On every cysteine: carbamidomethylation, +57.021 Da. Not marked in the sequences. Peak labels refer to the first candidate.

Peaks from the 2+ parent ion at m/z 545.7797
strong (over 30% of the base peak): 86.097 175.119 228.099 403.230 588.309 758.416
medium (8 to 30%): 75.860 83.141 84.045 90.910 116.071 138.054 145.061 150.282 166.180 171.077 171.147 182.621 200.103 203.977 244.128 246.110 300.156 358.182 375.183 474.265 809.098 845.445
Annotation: -
What it could be: none found

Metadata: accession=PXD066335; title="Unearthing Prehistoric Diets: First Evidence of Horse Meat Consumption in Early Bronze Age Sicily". The biological source of the sample is Homo sapiens. Sample conditions: material: pottery residue (ceramic sherd powder); setting: archaeological site, Early Bronze Age ritual enclosure; time: Early Bronze Age (third millennium BCE); extract: sequential acidic and alkaline SDS extraction, pooled. The digesting enzyme was trypsin. The mass spectrometer was Q Exactive Plus. Charge deconvolution was applied to those fragments whose charge was readable.